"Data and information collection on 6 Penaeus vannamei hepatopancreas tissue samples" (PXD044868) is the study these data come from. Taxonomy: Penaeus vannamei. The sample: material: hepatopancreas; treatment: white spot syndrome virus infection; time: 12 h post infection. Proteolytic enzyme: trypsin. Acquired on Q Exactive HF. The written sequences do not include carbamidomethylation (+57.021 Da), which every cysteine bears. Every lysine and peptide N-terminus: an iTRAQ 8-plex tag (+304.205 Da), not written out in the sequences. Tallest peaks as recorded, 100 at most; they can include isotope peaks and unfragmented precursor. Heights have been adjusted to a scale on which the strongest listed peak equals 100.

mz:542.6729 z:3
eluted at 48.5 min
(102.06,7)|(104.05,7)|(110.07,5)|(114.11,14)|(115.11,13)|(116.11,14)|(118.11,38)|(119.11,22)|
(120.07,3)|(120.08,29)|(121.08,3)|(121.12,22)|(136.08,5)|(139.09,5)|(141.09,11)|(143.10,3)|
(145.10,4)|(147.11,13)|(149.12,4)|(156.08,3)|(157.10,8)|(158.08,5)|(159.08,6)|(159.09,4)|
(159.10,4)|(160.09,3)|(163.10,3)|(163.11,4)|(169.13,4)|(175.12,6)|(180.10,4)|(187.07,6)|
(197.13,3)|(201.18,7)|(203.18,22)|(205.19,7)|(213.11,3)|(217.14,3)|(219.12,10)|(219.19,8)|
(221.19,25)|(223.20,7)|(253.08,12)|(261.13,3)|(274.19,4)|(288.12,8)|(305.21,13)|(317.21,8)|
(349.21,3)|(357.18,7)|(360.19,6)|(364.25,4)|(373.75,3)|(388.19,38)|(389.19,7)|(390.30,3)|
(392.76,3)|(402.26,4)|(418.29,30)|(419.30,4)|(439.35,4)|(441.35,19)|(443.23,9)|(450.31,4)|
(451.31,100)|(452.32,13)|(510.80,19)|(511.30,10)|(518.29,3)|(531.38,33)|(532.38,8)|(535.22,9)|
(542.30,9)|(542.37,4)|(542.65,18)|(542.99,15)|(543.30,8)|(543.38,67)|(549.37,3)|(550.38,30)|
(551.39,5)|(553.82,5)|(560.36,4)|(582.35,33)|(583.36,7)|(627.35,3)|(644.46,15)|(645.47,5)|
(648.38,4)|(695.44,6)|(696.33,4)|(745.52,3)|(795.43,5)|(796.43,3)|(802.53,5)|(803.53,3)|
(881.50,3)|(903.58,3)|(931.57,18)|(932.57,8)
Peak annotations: 451.31 [y1 +K], 582.35 [y2 +M], 695.44 [y3 +I], 881.50 [y5 +GE], 418.29 [b1 +I], 531.38 [b2 +L], 644.46 [b3 +I], 745.52 [b4 +T], 802.53 [b5 +G], 931.57 [b6 +E], 390.30 [a1], 903.58 [a6], 288.12 [int(TGE)], 102.06 [imm(E)], 104.05 [imm(M)], 114.11 [reporter ion], 115.11 [reporter ion], 116.11 [reporter ion], 118.11 [reporter ion], 119.11 [reporter ion], 121.12 [reporter ion], 419.30 [b1 isotope], 452.32 [y1 isotope], 532.38 [b2 isotope], 583.36 [y2 isotope], 645.47 [b3 isotope], 803.53 [b5 isotope], 932.57 [b6 isotope]
Peptide: ILITGEIMK, high, 99%
Modifications: only the fixed ones; Intensity explained: 42%; Organism: Penaeus vannamei